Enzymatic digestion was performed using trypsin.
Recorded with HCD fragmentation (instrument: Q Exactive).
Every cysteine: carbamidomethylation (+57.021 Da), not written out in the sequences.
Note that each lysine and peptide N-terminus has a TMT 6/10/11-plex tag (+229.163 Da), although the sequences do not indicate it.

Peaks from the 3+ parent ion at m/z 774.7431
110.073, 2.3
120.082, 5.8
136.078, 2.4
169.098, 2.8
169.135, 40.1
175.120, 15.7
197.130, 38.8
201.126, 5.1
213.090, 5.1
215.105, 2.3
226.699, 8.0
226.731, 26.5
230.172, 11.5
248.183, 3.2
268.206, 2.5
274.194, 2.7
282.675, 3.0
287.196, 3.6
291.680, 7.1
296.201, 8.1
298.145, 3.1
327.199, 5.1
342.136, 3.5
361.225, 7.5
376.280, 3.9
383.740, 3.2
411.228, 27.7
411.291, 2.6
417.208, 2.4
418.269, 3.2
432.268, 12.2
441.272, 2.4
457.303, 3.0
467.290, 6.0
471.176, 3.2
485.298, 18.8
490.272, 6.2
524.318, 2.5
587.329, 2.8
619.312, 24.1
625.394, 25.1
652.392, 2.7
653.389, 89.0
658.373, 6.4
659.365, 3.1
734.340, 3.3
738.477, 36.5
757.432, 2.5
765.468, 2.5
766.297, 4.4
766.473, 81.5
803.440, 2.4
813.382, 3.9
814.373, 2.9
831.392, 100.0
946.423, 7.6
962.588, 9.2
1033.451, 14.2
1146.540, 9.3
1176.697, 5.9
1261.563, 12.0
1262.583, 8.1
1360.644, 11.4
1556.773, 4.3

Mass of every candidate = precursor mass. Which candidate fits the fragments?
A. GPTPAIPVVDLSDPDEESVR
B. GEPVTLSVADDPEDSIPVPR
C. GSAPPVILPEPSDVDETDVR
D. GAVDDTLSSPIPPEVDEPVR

It is A, GPTPAIPVVDLSDPDEESVR.

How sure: 99%
Marked peaks: internal PA at 169.098, internal PV-CO at 169.135, y1+ at 175.120, internal PV at 197.130, internal LS at 201.126, internal DP at 213.090, internal VD at 215.105, tag ion at 230.172, y2+ at 274.194, b1+ at 287.196, internal PVV at 296.201, internal PDE at 342.136, y3+ at 361.225, internal PVVD at 411.228, a3+ at 457.303, b3-H2O+ at 467.290, internal PDEE at 471.176, b3+ at 485.298, y4+ at 490.272, internal PVVDL at 524.318, y5+ at 619.312, a5+ at 625.394, b5+ at 653.389, y6+ at 734.340, a6+ at 738.477, b6+ at 766.473, y7-H2O+ at 813.382, y7-NH3+ at 814.373, y7+ at 831.392, y8+ at 946.423, b8+ at 962.588, y9+ at 1033.451, y10+ at 1146.540, b10+ at 1176.697, y11+ at 1261.563, y11+ isotope at 1262.583, y12+ at 1360.644, y14+ at 1556.773